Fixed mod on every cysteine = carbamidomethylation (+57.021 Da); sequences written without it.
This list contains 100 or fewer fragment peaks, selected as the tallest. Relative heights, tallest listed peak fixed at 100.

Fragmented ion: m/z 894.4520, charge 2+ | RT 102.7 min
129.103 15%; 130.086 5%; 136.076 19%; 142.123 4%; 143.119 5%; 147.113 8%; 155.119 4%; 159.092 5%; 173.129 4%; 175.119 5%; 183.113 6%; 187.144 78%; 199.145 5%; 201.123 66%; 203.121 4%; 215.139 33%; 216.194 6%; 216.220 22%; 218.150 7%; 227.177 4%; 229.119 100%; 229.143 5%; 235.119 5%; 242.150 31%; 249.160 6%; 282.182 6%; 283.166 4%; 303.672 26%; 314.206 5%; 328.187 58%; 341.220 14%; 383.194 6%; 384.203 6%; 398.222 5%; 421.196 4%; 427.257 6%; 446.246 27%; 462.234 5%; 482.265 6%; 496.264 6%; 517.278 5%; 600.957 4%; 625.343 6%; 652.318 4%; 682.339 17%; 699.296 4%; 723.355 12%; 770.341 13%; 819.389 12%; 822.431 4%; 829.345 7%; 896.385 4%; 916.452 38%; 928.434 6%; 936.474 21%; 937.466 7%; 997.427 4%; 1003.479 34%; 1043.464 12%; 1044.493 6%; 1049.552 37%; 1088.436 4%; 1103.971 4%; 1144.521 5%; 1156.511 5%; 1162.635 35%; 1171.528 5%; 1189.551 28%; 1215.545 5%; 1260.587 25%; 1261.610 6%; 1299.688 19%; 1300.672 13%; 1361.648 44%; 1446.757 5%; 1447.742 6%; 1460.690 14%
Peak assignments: 147.113 y1 +K, 218.150 y2 +A, 496.264 y4 +MF, 682.339 y5 +W, 819.389 y6 +H, 916.452 y7 +P, 1003.479 y8 +S, 1189.551 y9 +W, 1260.587 y10 +A, 1361.648 y11 +T, 229.119 b2 +DI, 328.187 b3 +V, 427.257 b4 +V, 129.103 y1-H2O, 130.086 y1-NH3, 201.123 a2, 199.145 int(VV), 235.119 int(PH), 421.196 int(PHW), 770.341 int(PHWMFA), 159.092 Imm-W
Rank 1: DIVVTAWSPHWMFAK
Conf.: near certain, 99%
PTMs: none | Calculated mass: 1786.8865 Da | Error: +1.6 ppm | Matched intensity: 45% | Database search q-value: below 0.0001 | Species: Streptococcus mutans | Neutral mass: 1786.889 Da | Residues the ladder does not order: D1-I2, M12-F13
Likely co-fragmented peptide: IQVFHLLNVAGAYWR/2 at m/z 893.99, with 175.119 y1, 242.150 b2, 341.220 b3, 625.343 b5, 652.318 y5, 723.355 y6, 822.431 y7, 936.474 y8, 1049.552 y9, 1162.635 y10, 1299.688 y11, 1446.757 y12

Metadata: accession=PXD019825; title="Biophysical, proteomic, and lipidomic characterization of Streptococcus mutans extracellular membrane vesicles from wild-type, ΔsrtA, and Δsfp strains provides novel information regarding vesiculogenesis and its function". The biological material was derived from Streptococcus mutans serotype C. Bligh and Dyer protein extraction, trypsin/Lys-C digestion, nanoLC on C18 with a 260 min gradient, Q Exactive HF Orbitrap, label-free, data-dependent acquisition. Conditions of this sample: material: cytoplasmic membrane; medium: Terleckyj defined medium; genotype: wild type. The protease used was trypsin. MS used: Q Exactive HF.